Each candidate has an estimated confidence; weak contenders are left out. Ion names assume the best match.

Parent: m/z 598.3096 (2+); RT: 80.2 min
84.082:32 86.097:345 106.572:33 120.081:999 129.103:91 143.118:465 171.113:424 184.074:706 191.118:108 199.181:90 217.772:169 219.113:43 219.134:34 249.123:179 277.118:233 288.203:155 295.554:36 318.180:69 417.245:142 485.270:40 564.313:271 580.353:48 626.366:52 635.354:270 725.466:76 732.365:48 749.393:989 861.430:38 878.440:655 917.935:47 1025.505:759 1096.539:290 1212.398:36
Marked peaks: y2 (288.203), y3 (417.245), y4 (564.313), y5 (635.354), y6 (749.393), y7 (878.440), y8 (1025.505), y9 (1096.539), b2 (171.113), b3 (318.180), y6-NH3 (732.365), a2 (143.118), int. AF-CO (191.118), int. AF (219.113), int. FE-CO (249.123), int. FE (277.118), Imm-L/I (86.097), Imm-F (120.081)
Sequences that fit:
- VAFENAFERL | confident, 99%
Chemical formula: C55H82N14O16; Theoretical neutral mass: 1194.6033 Da; Precursor error: +1.1 ppm; Share of listed intensity explained: 81%; Backbone bonds with an ion: 8 of 9; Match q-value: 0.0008; Protein: General vesicular transport factor p115 (USO1, O60763); Residues: 204-213; Species: Homo sapiens; Residues the ladder does not order: R9-L10

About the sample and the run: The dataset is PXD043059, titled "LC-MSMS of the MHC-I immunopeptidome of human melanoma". Sample origin: Homo sapiens. Conditions of this sample: extract: MHC class I immunoprecipitated peptides. Peptides analyzed as is, no protease digest. Mass spectrometer: orbitrap.